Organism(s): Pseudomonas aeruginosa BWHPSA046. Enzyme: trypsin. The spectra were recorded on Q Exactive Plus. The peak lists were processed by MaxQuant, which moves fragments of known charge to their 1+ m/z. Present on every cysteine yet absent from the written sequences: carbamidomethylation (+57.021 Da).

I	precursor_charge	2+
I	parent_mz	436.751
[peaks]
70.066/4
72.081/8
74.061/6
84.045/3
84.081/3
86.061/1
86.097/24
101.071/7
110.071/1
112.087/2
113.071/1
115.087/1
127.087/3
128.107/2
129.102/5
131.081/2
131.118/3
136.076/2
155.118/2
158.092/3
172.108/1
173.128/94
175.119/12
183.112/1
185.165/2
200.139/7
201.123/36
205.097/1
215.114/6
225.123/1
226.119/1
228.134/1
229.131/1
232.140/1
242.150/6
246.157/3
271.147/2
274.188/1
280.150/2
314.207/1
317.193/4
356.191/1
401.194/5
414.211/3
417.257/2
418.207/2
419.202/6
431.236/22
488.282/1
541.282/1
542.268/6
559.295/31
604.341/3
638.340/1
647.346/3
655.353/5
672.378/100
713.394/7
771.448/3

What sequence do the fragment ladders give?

The precursor has m/z 436.751 and charge 2+, which gives a neutral mass of 871.487 Da.

Starting from water plus a proton (19.018), the y series reads from the C-terminus:
y1 175.119: +156.101 = R
y2 246.157: +71.038 = A
y3 317.193: +71.036 = A
y4 431.236: +114.043 = N
y5 559.295: +128.059 = Q
y6 672.378: +113.083 = L/I
y7 771.448: +99.070 = V
What remains between the final y ion and the whole peptide (MH+)? 101.05 = T

b ions: N-terminus first, starting mass one proton (1.007):
b2 201.123: +200.116 = possibly L/I + S, or T + V
b3 314.207: +113.084 = L/I

It matches TVLQNAAR, which is 871.488 Da by calculation. These steps cannot tell L from I.

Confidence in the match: secure, 99%
Fragment matches: 72.081 = imm(V) | 74.061 = a1 | 84.045 = imm(Q-NH3) | 86.097 = imm(L/I) | 101.071 = imm(Q) | 112.087 = imm(R-NH3) | 158.092 = y1-NH3 | 173.128 = a2 | 175.119 = y1 | 183.112 = b2-H2O | 201.123 = b2 | 229.131 = y2-NH3 | 242.150 = internal LQ | 246.157 = y2 | 280.150 = y5^2 | 314.207 = b3 | 317.193 = y3 | 356.191 = internal LQN | 414.211 = y4-NH3 | 431.236 = y4 | 542.268 = y5-NH3 | 559.295 = y5 | 655.353 = y6-NH3 | 672.378 = y6 | 771.448 = y7